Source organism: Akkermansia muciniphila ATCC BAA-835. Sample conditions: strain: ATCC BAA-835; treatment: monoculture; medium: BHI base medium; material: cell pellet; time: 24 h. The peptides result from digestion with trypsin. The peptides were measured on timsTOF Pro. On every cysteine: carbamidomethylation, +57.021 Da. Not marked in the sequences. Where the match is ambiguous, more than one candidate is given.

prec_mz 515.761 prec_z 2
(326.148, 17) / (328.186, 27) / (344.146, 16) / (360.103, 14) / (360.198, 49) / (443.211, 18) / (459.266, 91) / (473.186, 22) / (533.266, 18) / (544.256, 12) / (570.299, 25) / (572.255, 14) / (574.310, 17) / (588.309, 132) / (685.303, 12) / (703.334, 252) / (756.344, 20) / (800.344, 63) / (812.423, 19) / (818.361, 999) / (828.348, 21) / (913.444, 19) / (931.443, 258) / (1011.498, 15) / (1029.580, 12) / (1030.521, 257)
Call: VLDDEVNAR
Probability: 99%
Other candidates: none
Formula: C42H71N13O17; Explained intensity: 82%; Bonds covered: 6 of 8; Protein: 2-alkenal reductase (Amuc_0669, B2UPX1); Protein positions: 425-433; Protein's organism: Akkermansia muciniphila; Neutral mass: 1029.507 Da
Peak annotations:
328.186,b3
344.146,internal LDD
360.103,internal DDE
360.198,y3
443.211,b4
459.266,y4
473.186,internal LDDE
544.256,a5
570.299,y5-H2O
572.255,b5
588.309,y5
703.334,y6
800.344,y7-H2O
818.361,y7
931.443,y8